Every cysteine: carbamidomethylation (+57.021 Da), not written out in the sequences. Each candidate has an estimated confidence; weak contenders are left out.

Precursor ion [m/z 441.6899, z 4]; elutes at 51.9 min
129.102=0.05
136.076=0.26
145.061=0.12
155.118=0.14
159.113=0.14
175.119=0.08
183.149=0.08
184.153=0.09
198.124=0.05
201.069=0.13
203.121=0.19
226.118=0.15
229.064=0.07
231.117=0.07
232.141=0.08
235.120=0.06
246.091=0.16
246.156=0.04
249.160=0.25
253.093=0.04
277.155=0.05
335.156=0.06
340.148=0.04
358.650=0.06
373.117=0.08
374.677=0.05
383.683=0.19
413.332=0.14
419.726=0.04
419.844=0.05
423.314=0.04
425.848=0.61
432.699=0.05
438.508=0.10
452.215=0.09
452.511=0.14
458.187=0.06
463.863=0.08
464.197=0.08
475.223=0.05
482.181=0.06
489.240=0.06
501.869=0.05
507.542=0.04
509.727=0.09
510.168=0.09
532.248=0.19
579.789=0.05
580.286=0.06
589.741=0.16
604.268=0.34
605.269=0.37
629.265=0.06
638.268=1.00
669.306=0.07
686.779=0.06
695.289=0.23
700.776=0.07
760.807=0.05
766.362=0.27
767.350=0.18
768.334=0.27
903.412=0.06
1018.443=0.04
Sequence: GSVMNPCDHPHGGGEGR - very strong
Molecular formula: C69H106N26O25S2; Calculated monoisotopic mass: 1762.7264 Da; Matched intensity: 55%; Residues whose order the peaks leave open: G1-S2, G13-E15
Peak labels: 145.06 is b2, 175.12 is y1, 203.12 is int(VM-CO), 226.12 is b3-H2O, 231.12 is int(VM), 232.14 is y2, 235.12 is int(HP), 246.09 is int(MN), 253.09 is int(DH), 335.16 is y7^2, 373.12 is int(PCD), 374.68 is y8-H2O^2, 383.68 is y8^2, 425.85 is y12^3, 452.22 is y9^2, 463.86 is y13^3, 464.20 is y13^3 iso1, 475.22 is y5, 507.54 is y14^3, 509.73 is y10^2, 532.25 is y6, 589.74 is y11^2, 629.27 is y12-H2O^2, 638.27 is y12^2, 669.31 is y7, 686.78 is y13-NH3^2, 695.29 is y13^2, 760.81 is y14^2, 766.36 is y8, 903.41 is y9, 1018.44 is y10

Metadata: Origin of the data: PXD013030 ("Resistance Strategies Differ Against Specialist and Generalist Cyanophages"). Sample details: organism: Synechococcus; treatment: cyanophage infection. The digesting enzyme was trypsin. The spectra come from Q Exactive, and fragmentation was by HCD.